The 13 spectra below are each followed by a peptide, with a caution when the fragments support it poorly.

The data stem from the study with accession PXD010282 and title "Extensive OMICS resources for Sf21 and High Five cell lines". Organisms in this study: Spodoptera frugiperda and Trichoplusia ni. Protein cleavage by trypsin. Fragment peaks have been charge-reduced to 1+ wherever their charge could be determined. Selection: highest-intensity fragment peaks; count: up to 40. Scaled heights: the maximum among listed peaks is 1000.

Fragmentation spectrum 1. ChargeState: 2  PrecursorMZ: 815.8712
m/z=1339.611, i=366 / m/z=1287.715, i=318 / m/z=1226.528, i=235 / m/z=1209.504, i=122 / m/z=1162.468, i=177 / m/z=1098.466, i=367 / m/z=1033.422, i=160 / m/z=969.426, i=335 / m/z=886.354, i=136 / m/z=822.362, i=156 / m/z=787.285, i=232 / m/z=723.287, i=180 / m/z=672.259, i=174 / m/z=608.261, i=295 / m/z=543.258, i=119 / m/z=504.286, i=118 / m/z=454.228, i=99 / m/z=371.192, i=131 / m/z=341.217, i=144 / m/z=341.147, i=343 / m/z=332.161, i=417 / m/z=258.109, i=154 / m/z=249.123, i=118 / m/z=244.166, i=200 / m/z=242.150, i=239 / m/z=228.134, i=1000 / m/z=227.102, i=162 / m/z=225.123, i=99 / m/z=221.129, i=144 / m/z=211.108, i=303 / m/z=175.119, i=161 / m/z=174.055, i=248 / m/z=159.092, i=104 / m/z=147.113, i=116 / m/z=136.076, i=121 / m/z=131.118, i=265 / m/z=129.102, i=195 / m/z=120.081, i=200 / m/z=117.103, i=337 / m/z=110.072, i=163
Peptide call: VQLQEFVDW(kyn)M(ox)C(cam)R
Certainty: 90%
Ion assignments:
120.081,imm F
159.092,imm W
175.119,y1
211.108,b2-17
228.134,b2
341.217,b3
371.192,int. LQE
608.261,y4-64
672.259,y4
723.287,y5-64
787.285,y5
822.362,y6-64
886.354,y6
969.426,y7-64
1033.422,y7
1098.466,y8-64
1162.468,y8
1226.528,y9-64
1339.611,y10-64

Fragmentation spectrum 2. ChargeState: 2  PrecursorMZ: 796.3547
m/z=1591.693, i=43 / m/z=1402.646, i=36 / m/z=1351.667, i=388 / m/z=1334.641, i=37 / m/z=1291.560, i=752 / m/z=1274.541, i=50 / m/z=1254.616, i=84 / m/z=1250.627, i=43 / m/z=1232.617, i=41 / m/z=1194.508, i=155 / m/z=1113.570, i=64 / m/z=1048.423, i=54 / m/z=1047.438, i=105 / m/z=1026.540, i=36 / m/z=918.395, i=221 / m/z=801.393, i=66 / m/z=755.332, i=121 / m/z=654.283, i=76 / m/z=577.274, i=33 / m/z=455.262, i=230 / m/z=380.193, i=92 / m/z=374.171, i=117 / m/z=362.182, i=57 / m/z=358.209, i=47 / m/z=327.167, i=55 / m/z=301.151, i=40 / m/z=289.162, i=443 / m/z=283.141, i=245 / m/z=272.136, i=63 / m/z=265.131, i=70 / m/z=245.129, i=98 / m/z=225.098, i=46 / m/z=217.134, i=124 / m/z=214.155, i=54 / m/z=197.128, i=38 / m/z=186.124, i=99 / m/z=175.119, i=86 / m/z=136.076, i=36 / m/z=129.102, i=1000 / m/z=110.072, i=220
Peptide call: N(deam)GKPFEYTSYDNR
Certainty: 98%
Ion assignments:
136.076,imm Y
175.119,y1
186.124,int. GK
217.134,int. PF-28
245.129,int. PF
272.136,y2-17
283.141,b3-18
289.162,y2
301.151,b3
374.171,int. PFE
380.193,b4-18
654.283,y5
755.332,y6
918.395,y7
1047.438,y8
1194.508,y9
1274.541,y10-17
1291.560,y10
1591.693,precursor

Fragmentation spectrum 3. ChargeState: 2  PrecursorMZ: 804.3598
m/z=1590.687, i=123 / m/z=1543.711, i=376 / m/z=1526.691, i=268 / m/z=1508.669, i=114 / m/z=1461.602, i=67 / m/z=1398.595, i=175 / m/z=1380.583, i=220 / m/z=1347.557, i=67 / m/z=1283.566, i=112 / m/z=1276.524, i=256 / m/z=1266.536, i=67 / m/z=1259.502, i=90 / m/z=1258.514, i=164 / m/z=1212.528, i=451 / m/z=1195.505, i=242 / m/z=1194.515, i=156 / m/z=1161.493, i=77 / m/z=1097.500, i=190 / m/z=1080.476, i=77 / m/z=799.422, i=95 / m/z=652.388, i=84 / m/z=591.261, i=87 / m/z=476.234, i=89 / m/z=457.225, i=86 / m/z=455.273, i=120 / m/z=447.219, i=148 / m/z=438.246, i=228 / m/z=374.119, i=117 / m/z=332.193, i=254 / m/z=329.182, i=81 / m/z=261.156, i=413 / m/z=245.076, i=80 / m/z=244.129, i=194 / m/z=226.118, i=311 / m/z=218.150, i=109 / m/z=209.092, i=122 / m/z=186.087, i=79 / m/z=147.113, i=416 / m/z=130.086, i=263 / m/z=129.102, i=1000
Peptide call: QGIRPM(ox)W(diox)EDDANK
Certainty: 85%
Ion assignments:
129.102,y1-18
130.086,y1-17
147.113,y1
186.087,b2
244.129,y2-17
261.156,y2
332.193,y3
438.246,b4-17
447.219,y4
455.273,b4
1097.500,b9-64
1161.493,b9
1212.528,b10-64
1258.514,b10-18
1259.502,b10-17
1276.524,b10
1283.566,b11-64
1347.557,b11
1461.602,b12

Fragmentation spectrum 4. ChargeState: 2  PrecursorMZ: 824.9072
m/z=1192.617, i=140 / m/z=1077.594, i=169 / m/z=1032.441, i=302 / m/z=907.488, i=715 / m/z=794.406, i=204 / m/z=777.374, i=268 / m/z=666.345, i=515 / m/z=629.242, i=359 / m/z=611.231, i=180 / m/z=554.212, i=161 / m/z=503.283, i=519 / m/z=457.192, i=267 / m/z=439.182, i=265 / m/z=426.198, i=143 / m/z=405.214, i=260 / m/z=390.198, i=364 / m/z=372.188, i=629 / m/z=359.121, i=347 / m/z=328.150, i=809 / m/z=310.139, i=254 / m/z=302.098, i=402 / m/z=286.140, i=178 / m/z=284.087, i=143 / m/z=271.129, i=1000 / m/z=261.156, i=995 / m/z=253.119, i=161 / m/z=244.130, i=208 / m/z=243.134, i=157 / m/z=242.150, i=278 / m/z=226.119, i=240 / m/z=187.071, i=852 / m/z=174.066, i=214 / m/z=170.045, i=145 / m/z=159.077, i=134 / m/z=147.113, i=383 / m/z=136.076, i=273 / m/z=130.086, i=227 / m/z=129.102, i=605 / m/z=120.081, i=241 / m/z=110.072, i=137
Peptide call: (fo)-ELGEDGILQYLENK
Certainty: 85%
Ion assignments:
129.102,y1-18
130.086,y1-17
136.076,imm Y
147.113,y1
159.077,int. GE-28
187.071,int. GE
242.150,int. LQ
243.134,a2
244.130,y2-17
253.119,b2-18
261.156,y2
271.129,b2
284.087,int. GED-18
286.140,int. DGI
302.098,int. GED
310.139,b3-18
328.150,b3
359.121,int. GEDG
372.188,y3-18
390.198,y3
405.214,int. LQY
439.182,b4-18
457.192,b4
503.283,y4
554.212,b5-18
611.231,b6-18
629.242,b6
666.345,y5
777.374,y6-17
794.406,y6
907.488,y7
1077.594,y9
1192.617,y10

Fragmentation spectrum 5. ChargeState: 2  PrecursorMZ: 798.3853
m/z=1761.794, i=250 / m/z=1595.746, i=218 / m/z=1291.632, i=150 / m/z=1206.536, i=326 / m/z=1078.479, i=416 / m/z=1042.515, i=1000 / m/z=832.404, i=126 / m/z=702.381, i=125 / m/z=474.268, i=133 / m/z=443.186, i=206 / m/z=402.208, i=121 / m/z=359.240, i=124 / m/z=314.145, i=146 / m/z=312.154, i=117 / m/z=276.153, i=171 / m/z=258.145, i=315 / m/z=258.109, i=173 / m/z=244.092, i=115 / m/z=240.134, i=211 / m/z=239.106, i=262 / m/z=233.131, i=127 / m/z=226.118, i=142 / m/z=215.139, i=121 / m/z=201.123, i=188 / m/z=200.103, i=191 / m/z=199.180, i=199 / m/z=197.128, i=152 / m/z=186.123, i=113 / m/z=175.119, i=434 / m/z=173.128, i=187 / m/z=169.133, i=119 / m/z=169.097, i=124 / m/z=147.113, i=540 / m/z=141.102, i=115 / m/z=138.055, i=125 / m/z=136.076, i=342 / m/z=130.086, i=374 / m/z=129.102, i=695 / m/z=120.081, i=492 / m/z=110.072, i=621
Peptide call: STGRPWFMDQLEK at M+1
Certainty: 90%
Ion assignments:
120.081,imm F
129.102,y1-18
130.086,y1-17
147.113,y1
258.145,y2-18
276.153,y2
402.208,b4
832.404,b7
1078.479,b9
1206.536,b10

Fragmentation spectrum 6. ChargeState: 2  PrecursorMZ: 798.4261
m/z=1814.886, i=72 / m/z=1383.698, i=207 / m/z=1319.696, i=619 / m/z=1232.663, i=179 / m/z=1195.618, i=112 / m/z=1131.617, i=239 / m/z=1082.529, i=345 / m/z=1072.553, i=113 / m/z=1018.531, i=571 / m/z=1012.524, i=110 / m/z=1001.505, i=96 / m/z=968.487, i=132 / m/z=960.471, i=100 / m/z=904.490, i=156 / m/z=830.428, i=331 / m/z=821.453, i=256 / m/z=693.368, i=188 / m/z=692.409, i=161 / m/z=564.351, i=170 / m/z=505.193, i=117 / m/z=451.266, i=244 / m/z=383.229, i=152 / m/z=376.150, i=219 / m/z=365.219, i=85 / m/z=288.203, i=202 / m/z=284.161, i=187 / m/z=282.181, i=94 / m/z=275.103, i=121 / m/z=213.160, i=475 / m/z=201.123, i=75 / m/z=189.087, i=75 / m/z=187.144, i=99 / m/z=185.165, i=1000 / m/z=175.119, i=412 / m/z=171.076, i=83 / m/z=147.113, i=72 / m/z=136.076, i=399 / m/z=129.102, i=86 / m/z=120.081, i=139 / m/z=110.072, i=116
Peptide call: VISTLNM(ox)EQLYLR
Certainty: 99%
Ion assignments:
136.076,imm Y
171.076,int. ST-18
175.119,y1
185.165,a2
189.087,int. ST
201.123,int. IS
213.160,b2
282.181,b3-18
288.203,y2
383.229,b4-18
451.266,y3
564.351,y4
692.409,y5
821.453,y6
904.490,y7-64
968.487,y7
1018.531,y8-64
1082.529,y8
1131.617,y9-64
1195.618,y9
1232.663,y10-64
1319.696,y11-64
1383.698,y11

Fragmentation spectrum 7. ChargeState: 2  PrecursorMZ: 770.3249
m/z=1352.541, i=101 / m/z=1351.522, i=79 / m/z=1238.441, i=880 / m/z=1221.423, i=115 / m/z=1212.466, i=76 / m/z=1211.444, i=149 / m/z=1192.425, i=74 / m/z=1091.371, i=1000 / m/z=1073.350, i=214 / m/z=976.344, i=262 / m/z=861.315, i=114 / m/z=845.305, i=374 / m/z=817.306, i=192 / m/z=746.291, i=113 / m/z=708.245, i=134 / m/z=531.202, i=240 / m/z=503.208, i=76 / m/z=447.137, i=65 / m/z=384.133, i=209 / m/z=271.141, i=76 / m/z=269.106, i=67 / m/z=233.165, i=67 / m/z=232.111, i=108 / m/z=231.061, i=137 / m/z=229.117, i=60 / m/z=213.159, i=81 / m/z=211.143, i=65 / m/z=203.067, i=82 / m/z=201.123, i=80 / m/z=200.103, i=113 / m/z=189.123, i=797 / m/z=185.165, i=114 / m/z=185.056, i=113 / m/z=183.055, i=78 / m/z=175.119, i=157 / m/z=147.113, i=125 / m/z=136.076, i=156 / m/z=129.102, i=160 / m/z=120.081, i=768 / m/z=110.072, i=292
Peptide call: DDDTNFHMDFIVA
Certainty: 99%
Ion assignments:
110.072,imm H
120.081,imm F
185.165,int. IV-28
189.123,y2
203.067,a2
213.159,int. IV
231.061,b2
269.106,int. HM
384.133,int. HMD
447.137,b4
531.202,int. FHMD
708.245,b6
817.306,a7
845.305,b7
976.344,b8
1091.371,b9
1221.423,b10-17
1238.441,b10
1351.522,b11

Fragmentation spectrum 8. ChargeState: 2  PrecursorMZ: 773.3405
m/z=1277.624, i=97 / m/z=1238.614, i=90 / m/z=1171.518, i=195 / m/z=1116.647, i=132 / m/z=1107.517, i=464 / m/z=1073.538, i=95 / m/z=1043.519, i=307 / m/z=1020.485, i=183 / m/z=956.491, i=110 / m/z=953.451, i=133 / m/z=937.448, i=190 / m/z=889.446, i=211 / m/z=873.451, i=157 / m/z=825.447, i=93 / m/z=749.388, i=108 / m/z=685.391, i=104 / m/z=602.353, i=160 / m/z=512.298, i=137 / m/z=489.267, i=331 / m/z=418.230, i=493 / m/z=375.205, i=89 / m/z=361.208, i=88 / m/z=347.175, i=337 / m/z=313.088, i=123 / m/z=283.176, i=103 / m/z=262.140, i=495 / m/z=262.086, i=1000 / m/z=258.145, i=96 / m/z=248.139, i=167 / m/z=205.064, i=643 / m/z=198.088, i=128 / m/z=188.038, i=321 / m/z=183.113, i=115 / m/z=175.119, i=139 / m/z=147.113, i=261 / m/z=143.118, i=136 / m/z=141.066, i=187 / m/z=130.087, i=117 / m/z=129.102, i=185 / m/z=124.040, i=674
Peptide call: GM(ox)GLSMGM(diox)MLAGVDK
Certainty: 45%
Next best: GM(ox)GLSMGMM(diox)LAGVDK [40%]
Ion assignments (top candidate):
129.102,y1-18
130.087,y1-17
141.066,b2-64
147.113,y1
198.088,b3-64
205.064,b2
258.145,int. GLS
262.086,b3
262.140,y2
361.208,y3
418.230,y4
489.267,y5
602.353,y6
953.451,y9
1171.518,y11

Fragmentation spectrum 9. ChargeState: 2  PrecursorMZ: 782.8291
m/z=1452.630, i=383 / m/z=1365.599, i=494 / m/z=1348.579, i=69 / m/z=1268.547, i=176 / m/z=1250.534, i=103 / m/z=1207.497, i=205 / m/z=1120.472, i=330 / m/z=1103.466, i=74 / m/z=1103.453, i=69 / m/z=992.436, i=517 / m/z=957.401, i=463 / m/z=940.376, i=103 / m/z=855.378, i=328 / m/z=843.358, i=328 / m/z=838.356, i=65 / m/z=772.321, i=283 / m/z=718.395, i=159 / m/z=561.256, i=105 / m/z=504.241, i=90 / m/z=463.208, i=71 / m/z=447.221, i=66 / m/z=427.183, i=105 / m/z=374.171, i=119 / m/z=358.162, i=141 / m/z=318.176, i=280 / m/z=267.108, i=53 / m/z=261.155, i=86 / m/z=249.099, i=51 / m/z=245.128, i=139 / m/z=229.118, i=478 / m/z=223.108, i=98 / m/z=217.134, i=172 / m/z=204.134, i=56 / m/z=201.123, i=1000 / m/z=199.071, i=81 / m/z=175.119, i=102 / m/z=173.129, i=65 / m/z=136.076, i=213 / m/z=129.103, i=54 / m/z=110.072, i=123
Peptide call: DLESYNAN(-nh3)GGGGEGGGK
Certainty: 70%
Ion assignments:
129.103,y1-18
136.076,imm Y
201.123,a2
204.134,y2
229.118,b2
261.155,y3
318.176,y4
358.162,b3
427.183,b4-18
447.221,y5
504.241,y6
561.256,y7
772.321,y10
843.358,y11
940.376,y12-17
957.401,y12
1120.472,y13
1207.497,y14

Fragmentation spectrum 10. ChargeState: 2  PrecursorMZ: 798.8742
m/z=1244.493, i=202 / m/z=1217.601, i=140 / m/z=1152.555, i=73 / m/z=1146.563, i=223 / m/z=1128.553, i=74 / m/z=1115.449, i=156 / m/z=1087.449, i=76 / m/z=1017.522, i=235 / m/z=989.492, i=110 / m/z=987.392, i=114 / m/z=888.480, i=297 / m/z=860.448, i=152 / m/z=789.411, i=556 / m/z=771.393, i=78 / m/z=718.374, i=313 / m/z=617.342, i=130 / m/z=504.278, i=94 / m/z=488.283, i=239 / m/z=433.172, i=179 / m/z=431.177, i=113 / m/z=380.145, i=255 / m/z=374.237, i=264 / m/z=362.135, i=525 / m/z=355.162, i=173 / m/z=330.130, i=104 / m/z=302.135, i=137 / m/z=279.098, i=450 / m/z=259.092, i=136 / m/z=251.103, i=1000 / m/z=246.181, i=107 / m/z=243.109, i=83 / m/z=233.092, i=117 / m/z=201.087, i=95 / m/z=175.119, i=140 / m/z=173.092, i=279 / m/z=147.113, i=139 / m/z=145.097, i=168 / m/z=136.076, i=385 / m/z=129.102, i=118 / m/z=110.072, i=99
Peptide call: N(deam)YTAEEVATENGAVK
Certainty: 98%
Ion assignments:
129.102,y1-18
136.076,imm Y
145.097,int. TA-28
147.113,y1
173.092,int. TA
201.087,int. AE
243.109,int. NGA
246.181,y2
251.103,a2
259.092,int. EE
279.098,b2
302.135,int. TAE
330.130,int. AEE
362.135,b3-18
374.237,y4
380.145,b3
431.177,int. TAEE
433.172,b4-18
488.283,y5
718.374,y7
771.393,y8-18
789.411,y8
888.480,y9
1017.522,y10
1128.553,y11-18
1146.563,y11
1217.601,y12

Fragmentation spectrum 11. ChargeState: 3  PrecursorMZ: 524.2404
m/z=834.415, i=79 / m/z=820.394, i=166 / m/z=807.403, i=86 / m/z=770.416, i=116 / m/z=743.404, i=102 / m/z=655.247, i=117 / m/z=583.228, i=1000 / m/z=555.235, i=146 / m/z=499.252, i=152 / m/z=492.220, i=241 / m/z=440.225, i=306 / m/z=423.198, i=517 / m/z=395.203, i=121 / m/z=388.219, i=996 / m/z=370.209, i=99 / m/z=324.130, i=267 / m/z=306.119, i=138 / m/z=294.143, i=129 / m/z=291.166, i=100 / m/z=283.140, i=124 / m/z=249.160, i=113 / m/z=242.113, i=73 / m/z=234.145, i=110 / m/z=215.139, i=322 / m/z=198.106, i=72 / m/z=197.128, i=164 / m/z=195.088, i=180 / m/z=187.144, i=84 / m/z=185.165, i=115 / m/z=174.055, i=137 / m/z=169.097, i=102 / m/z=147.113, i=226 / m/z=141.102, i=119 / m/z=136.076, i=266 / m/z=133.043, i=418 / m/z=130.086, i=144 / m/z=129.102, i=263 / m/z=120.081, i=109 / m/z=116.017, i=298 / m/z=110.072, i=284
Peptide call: HGEVC(cam)PANW(kyn)QPGSK
Certainty: 85%
Ion assignments:
110.072,imm H
129.102,y1-18
130.086,y1-17
133.043,imm C(cam)
141.102,int. PA-28
147.113,y1
169.097,int. PA
195.088,b2
234.145,y2
242.113,int. PGS
283.140,int. PAN
291.166,y3
306.119,b3-18
324.130,b3
370.209,y4-18
388.219,y4
395.203,a4
423.198,b4
499.252,y5-17
555.235,a5
583.228,b5
820.394,y7

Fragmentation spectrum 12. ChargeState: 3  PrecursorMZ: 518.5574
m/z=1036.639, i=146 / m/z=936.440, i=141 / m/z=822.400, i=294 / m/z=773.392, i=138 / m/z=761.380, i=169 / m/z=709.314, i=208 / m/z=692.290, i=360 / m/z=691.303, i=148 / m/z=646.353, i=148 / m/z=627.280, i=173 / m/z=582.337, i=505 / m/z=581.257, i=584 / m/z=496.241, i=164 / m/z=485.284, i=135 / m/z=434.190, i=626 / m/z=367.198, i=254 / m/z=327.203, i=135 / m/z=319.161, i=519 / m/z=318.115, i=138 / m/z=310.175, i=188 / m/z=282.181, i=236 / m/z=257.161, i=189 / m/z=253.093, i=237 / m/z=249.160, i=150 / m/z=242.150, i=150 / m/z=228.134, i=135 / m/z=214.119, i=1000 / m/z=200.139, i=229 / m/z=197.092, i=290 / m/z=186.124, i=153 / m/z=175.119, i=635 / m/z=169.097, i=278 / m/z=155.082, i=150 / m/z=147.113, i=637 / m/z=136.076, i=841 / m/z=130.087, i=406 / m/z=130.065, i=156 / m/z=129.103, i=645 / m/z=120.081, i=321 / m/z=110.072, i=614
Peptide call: TW(ox)DHEELMEGYK
Certainty: 30%
Next best: TWDHEELM(ox)EGYK [5%]
Ion assignments (top candidate):
110.072,imm H
129.103,y1-18
130.087,y1-17
136.076,imm Y
147.113,y1
310.175,y2
367.198,y3
496.241,y4
627.280,y5

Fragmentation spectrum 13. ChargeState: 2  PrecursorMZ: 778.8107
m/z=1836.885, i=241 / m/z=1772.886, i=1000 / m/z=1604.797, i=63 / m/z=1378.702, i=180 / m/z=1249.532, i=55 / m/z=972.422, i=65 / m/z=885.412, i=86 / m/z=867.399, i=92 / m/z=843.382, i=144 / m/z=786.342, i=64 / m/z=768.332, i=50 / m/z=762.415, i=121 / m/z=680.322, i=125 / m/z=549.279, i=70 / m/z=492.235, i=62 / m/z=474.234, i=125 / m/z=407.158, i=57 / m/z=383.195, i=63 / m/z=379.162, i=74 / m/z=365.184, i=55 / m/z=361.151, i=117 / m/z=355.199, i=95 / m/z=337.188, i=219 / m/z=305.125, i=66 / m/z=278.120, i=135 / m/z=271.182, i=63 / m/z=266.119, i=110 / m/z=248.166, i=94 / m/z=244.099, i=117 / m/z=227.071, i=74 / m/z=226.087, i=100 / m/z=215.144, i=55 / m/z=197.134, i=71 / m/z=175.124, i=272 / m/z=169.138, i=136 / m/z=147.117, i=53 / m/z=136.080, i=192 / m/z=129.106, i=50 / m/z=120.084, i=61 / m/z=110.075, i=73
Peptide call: QDYNEYMW(kyn)TM(ox)R
Certainty: 15%
Next best: QDYNEYM(ox)W(kyn)TMR [10%]
Ion assignments (top candidate):
305.125,y2-17
379.162,a3
407.158,b3
549.279,y4-64
680.322,y5-64
843.382,y6-64
972.422,y7-64
1249.532,y9-64